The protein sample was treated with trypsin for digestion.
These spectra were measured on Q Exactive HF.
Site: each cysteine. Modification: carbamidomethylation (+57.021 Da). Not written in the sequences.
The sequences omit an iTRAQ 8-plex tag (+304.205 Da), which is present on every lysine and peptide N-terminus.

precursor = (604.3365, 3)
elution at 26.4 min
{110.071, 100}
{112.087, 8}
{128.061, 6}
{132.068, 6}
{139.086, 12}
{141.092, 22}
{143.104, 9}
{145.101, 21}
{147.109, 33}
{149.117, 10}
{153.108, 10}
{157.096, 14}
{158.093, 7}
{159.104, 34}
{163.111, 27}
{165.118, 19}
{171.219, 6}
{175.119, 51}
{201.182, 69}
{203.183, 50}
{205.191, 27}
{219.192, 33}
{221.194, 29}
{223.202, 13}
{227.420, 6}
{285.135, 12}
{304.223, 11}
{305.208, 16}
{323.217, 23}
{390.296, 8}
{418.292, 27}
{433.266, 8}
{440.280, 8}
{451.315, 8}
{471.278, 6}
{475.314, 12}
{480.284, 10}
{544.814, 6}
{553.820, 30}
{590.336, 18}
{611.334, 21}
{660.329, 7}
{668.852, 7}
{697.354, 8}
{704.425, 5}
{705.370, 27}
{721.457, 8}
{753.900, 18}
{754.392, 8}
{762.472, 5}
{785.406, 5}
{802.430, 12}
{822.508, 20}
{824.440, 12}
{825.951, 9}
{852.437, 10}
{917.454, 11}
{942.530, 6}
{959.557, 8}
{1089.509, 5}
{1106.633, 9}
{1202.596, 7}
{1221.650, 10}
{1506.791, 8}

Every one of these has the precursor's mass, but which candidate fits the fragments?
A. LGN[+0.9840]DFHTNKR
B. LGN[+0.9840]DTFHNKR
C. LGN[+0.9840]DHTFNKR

A fits best. b and y ions matched to peaks: 16 for A, 12 for B and 12 for C.

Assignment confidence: 99%
Matched peaks:
175.119	y1
721.457	y3
822.508	y4
959.557	y5
480.284	y5++
1106.633	y6
553.820	y6++
1221.650	y7
611.334	y7++
668.852	y8++
697.354	y9++
418.292	b1
475.314	b2
590.336	b3
705.370	b4
852.437	b5
158.093	y1-NH3
704.425	y3-NH3
942.530	y5-NH3
471.278	y5-H2O++
544.814	y6-H2O++
660.329	y8-NH3++
390.296	a1
824.440	a5
110.071	imm H
112.087	imm R-NH3